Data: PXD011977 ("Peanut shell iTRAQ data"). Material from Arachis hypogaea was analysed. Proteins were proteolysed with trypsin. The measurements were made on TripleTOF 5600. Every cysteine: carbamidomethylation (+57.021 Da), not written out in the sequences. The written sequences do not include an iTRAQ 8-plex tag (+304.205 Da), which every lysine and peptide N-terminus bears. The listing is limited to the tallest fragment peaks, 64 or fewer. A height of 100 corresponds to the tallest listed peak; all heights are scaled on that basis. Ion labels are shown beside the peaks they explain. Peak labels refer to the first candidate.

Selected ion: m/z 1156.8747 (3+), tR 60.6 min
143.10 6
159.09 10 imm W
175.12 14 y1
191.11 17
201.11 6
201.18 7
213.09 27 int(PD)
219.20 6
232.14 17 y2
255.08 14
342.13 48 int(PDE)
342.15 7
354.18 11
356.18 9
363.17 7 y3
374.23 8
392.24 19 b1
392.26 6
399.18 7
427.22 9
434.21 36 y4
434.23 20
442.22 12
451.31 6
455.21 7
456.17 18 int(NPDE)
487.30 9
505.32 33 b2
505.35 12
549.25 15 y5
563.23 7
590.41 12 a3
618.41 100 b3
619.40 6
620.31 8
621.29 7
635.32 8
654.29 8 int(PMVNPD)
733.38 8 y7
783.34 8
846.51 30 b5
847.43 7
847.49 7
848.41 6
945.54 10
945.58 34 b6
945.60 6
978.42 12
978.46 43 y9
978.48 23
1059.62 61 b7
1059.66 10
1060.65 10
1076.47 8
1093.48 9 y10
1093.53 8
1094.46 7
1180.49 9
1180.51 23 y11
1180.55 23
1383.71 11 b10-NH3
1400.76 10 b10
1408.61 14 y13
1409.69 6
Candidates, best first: {"SLLPMVNPDEIVFGGWDISN[Deamidated]MNLADAMGR via the M+1 peak": "likely, 80%"}